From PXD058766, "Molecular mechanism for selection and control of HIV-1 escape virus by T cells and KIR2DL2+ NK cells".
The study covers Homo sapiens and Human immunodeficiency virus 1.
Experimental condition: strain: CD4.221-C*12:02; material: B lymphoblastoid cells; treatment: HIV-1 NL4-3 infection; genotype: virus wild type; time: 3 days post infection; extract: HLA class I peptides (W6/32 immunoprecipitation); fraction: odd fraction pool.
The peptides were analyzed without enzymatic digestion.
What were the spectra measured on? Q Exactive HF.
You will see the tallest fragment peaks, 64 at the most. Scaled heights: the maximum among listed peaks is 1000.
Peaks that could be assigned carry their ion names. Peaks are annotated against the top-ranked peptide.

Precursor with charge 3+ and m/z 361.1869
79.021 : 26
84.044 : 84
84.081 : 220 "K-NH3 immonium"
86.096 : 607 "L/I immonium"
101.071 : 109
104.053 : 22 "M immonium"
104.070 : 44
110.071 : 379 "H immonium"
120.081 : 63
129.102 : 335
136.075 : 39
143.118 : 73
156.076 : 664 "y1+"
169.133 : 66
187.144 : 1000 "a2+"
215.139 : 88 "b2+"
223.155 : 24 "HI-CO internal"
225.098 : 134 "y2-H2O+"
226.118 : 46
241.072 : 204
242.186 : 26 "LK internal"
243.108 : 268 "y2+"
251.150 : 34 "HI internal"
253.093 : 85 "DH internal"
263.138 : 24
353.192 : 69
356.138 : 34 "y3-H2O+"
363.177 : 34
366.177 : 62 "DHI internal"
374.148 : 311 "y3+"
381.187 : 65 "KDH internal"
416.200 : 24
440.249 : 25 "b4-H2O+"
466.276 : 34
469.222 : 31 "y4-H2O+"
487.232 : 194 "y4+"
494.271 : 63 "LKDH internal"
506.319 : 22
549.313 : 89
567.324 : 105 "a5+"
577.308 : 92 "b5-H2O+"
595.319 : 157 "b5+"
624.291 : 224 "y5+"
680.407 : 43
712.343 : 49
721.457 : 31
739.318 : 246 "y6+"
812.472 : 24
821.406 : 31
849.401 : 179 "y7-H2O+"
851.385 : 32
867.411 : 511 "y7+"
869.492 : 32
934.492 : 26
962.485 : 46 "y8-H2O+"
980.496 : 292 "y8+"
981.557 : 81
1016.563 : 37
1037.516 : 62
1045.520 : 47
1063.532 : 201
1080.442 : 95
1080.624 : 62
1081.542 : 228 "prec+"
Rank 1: TLKDHIMSH (0.99)
Modifications: none | Chemical formula: C46H76N14O14S | Calculated mass: 1080.5386 Da | Bonds covered: 8 of 8 | Protein's organism: Homo sapiens | Stretches of unproven order: none